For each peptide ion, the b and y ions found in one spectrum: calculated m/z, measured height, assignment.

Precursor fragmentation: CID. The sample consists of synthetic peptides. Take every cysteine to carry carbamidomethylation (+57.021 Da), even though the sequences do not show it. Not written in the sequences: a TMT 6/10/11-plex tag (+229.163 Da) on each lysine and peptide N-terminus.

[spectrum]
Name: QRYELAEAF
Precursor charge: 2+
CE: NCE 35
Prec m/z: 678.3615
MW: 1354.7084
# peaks
• 560.303(100) "b7++"
• 595.822(69) "b8++"
• 403.722(21) "b4++"
• 495.782(17) "b6++"
• 1119.600(13) "b7"
• 990.557(10) "b6"
• 460.264(9) "b5++"
• 806.436(7) "b4"
• 919.520(6) "b5"
• 514.330(5) "b2"
• 1190.637(5) "b8"
• 237.123(4) "y2"
• 358.229(2) "b1"
• 998.494(2) "y8"

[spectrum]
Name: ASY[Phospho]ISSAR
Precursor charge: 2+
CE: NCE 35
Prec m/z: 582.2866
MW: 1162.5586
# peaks
• 533.304(100) "y5"
• 744.353(13) "b4"
• 863.366(12) "y7"
• 989.454(9) "b7"
• 301.207(7) "b1"
• 175.119(6) "y1"
• 246.156(6) "y2"
• 631.269(6) "b3"
• 831.385(6) "b5"
• 333.188(5) "y3"
• 420.220(3) "y4"
• 388.239(2) "b2"
• 776.334(2) "y6"
• 918.417(2) "b6"

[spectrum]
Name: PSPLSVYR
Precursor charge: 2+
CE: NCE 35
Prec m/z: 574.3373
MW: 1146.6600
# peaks
• 810.492(100) "b6"
• 973.556(92) "b7"
• 734.420(63) "y6"
• 711.424(52) "b5"
• 414.255(50) "b2"
• 524.283(50) "y4"
• 175.119(38) "y1"
• 624.392(29) "b4"
• 821.452(22) "y7"
• 338.182(11) "y2"
• 437.251(5) "y3"
• 511.308(3) "b3"
• 637.367(2) "y5"
• 327.223(1) "b1"

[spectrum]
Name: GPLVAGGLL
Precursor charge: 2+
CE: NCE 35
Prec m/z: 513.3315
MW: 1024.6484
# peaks
• 781.477(100) "b7"
• 596.397(30) "b4"
• 430.266(20) "y5"
• 667.434(15) "b5"
• 359.229(10) "y4"
• 894.561(10) "b8"
• 245.186(5) "y2"
• 724.456(5) "b6"

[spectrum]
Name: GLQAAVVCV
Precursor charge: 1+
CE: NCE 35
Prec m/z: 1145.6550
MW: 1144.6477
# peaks
• 769.477(100) "b6"
• 868.545(97) "b7"
• 670.409(62) "b5"
• 1028.576(31) "b8"
• 599.371(27) "b4"
• 528.334(20) "b3"
• 400.276(4) "b2"

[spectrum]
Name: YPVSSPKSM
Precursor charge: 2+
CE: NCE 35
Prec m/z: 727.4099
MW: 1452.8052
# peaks
• 1061.586(100) "y8"
• 393.234(46) "b1"
• 691.401(17) "y4"
• 865.465(15) "y6"
• 609.368(13) "b7++"
• 652.884(7) "b8++"
• 778.433(7) "y5"
• 589.355(6) "b3"
• 763.419(6) "b5"
• 531.297(5) "y8++"
• 676.387(5) "b4"
• 964.534(3) "y7"
• 490.286(2) "b2"
• 594.348(1) "y3"

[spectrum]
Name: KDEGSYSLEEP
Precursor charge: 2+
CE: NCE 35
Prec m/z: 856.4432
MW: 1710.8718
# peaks
• 798.911(100) "b10++"
• 734.390(37) "b9++"
• 669.869(8) "b8++"
• 613.327(6) "b7++"
• 702.455(4) "b2"
• 824.367(3) "y7"
• 569.811(2) "b6++"
• 831.498(1) "b3"
• 1138.615(1) "b6"
• 1338.731(1) "b8"
• 1467.773(1) "b9"

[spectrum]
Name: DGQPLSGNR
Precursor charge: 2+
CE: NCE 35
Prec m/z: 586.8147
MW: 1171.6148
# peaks
• 828.432(100) "y8"
• 530.277(76) "b3"
• 345.197(74) "b1"
• 643.352(43) "y6"
• 740.414(38) "b5"
• 273.653(21) "y5++"
• 998.510(20) "b8"
• 546.299(16) "y5"
• 827.446(14) "b6"
• 402.219(12) "b2"
• 346.183(11) "y3"
• 433.215(11) "y4"
• 884.468(9) "b7"
• 627.330(8) "b4"
• 175.119(6) "y1"
• 771.411(5) "y7"
• 414.720(3) "y8++"
• 289.162(2) "y2"
• 386.209(2) "y7++"
• 322.180(1) "y6++"